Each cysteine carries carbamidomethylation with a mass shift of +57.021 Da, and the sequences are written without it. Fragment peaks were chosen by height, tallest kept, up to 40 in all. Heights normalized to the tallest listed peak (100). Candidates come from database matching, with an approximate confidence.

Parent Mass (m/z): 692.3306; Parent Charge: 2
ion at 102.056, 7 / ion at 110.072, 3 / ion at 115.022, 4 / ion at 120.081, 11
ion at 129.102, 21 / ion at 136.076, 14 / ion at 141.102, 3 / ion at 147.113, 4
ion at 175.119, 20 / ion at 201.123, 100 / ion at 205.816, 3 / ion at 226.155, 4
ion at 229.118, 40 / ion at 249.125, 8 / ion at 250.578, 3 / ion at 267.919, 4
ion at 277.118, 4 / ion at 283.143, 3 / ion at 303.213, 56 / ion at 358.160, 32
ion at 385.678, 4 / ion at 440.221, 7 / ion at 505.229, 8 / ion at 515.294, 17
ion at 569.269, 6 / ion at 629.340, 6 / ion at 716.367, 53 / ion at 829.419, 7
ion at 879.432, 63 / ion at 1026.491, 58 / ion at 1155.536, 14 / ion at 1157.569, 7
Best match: DIEFYSNPDKR
Confidence: 0.99
Formula: C61H90N16O21; Calculated monoisotopic mass: 1382.6466 Da; Share of listed intensity explained: 88%; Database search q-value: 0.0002; Protein: Mitochondrial 54S ribosomal protein YmL10/YmL18 (MRPL10, Q59ZI7); Position in protein: 214-224; Species: Candida albicans; Precursor neutral mass: 1382.647 Da; Order not fixed by the main ion series: D1-I2, P8-D9
Assignments: {"immonium E": 102.056, "immonium F": 120.081, "immonium Y": 136.076, "y(1)": 175.119, "a(2)": 201.123, "b(2)": 229.118, "int. EF-CO": 249.125, "int. EF": 277.118, "y(2)": 303.213, "b(3)": 358.160, "y(7)^2": 440.221, "b(4)": 505.229, "y(4)": 515.294, "y(9)-H2O^2": 569.269, "y(5)": 629.340, "y(6)": 716.367, "y(7)": 879.432, "y(8)": 1026.491, "y(9)": 1155.536}

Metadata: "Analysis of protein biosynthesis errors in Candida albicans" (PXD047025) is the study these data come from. The sample was prepared from Candida albicans. Glass-bead lysis, then 12% SDS-PAGE with 8 gel fractions per lane and in-gel tryptic digestion. C18 nanoLC with a 92 min gradient on a Q Exactive, DDA top-10 HCD. Reinjections used exclusion lists of the most abundant peptides. Sample conditions: strain: T0; genotype: wild type; material: cells; medium: YPD; time: exponential phase (OD 1.0-1.5). Digestion protease: trypsin. Spectra were acquired on Q Exactive.